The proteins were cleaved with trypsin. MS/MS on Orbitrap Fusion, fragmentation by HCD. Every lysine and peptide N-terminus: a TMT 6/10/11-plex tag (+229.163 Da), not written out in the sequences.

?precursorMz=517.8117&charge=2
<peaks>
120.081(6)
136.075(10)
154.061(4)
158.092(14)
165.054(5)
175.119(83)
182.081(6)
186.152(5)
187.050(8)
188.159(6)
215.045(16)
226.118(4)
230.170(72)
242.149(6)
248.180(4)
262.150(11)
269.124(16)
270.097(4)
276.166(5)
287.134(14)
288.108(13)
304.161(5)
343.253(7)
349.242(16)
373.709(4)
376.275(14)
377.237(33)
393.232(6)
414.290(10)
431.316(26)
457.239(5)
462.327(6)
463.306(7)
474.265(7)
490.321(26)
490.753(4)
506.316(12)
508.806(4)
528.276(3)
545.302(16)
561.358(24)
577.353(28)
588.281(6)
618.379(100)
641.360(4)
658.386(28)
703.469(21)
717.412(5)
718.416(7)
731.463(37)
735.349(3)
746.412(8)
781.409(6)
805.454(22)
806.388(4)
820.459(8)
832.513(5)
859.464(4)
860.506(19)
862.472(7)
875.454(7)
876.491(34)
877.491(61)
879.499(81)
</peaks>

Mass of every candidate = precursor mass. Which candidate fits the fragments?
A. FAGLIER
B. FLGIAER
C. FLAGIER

C, FLAGIER. Matching the b and y ions to the spectrum gives 7 for A, 8 for B and 11 for C.

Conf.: firm, 99%
Fragment annotation: y1 +R 175.119 | y2 +E 304.161 | y4 +GI 474.265 | y5 +A 545.302 | y6 +L 658.386 | b1 +F 377.237 | b2 +L 490.321 | b3 +A 561.358 | b4 +G 618.379 | b5 +I 731.463 | b6 +E 860.506 | y1-NH3 158.092 | y2-NH3 287.134 | y4-NH3 457.239 | y5-NH3 528.276 | y6-NH3 641.360 | a1 349.242 | a2 462.327 | a5 703.469 | a6 832.513 | precursor-H2O++ 508.806 | int. LAG 242.149 | Imm-F 120.081 | cleaved tag 230.170